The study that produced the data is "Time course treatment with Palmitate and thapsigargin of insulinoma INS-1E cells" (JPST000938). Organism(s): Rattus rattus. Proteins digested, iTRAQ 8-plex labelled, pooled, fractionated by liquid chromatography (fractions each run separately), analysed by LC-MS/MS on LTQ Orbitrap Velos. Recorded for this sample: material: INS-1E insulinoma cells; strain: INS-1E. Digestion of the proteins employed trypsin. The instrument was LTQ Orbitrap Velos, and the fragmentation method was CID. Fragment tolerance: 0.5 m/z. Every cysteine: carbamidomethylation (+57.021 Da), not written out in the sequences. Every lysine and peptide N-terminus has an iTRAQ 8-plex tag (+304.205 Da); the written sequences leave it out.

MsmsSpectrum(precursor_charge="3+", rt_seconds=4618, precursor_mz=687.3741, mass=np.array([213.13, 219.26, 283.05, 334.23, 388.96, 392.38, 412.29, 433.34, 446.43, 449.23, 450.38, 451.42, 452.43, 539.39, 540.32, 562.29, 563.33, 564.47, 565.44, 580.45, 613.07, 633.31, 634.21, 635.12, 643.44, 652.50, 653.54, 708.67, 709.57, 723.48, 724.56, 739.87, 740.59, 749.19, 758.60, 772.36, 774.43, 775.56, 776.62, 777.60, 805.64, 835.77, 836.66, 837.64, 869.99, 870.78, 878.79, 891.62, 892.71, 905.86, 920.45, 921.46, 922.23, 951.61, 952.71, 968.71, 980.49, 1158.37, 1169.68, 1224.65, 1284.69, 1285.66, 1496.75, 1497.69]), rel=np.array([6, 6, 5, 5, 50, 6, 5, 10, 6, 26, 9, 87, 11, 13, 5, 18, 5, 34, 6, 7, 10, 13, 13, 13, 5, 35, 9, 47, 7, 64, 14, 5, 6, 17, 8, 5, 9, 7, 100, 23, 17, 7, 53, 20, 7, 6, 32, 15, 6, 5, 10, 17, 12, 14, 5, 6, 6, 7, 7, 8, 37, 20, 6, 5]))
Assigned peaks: 388.96 y4^2 | 392.38 b1 | 433.34 y1-18 | 446.43 y5^2 | 451.42 y1 | 452.43 y1 isotope | 539.39 b2 | 540.32 b2 isotope | 564.47 y2 | 565.44 y2 isotope | 613.07 y7^2 | 652.50 b3 | 653.54 b3 isotope | 723.48 b4 | 724.56 b4 isotope | 739.87 b10-18^2 | 749.19 b10^2 | 758.60 y4-18 | 776.62 y4 | 777.60 y4 isotope | 805.64 b11^2 | 836.66 b5 | 837.64 b5 isotope | 891.62 y5 | 892.71 y5 isotope | 951.61 b6 | 952.71 b6 isotope | 1169.68 b7 | 1224.65 y7 | 1284.69 b8 | 1285.66 b8 isotope | 1496.75 b10 | 1497.69 b10 isotope
Best candidate: SFLALDW[+31.9898]DPDLK (prob. 0.90)
Mods: dioxidation on W7 | Theoretical neutral mass: 2059.1087 Da | Error: -4.0 ppm | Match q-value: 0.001 | Source protein: Ubiquitin carboxyl-terminal hydrolase 15 (Usp15, Q9R085) | Position in protein: 718-729 | Measured neutral mass: 2059.100 Da